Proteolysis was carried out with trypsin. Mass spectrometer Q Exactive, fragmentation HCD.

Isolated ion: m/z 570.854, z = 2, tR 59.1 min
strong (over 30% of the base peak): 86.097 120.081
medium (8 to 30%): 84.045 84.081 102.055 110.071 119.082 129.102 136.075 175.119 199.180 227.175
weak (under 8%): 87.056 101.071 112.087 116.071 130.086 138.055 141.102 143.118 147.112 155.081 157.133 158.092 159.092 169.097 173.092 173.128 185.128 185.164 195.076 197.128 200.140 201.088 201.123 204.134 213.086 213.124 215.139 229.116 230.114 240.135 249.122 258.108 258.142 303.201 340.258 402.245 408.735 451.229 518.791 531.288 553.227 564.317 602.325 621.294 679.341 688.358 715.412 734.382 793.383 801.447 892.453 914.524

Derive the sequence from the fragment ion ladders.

With m/z 570.854 and charge 2+, the precursor has a neutral mass of 1139.693 Da.

y ladder, starting at 19.018 for water plus a proton, read from the C-terminus:
y1 147.112: +128.094 = K
y2 204.134: +57.022 = G
y3 303.201: +99.067 = V
y ion 688.358: +385.157 = a gap of unknown composition
y ion 801.447: +113.089 = L/I
y ion 914.524: +113.077 = L/I
Step from the final y ion to the whole peptide (MH+): 226.18 = maybe L/I + L/I

Beginning at a proton (1.007), read the b ions from the N-terminus:
b2 227.175: +226.168 = maybe L/I + L/I
b3 340.258: +113.083 = L/I

From these steps alone: [226.168]LL[385.157]VGK. Read L as L or I.

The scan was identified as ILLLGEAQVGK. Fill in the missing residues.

226.168 Da is IL, whose residues add up to 226.168.
385.157 Da is GEAQ, whose residues add up to 385.160.
Its calculated mass is 1139.691 Da, and the precursor gives 1139.693.

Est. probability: 99%
Annotated peaks: immonium E-H2O = 84.045, immonium K-NH3 = 84.081, immonium L/I = 86.097, immonium Q = 101.071, immonium E = 102.055, y1-H2O = 129.102, y1-NH3 = 130.086, y1 = 147.112, a2 = 199.180, y2 = 204.134, b2 = 227.175, internal GEA = 258.108, y3 = 303.201, b3 = 340.258, y7 = 688.358, y8 = 801.447, y9 = 914.524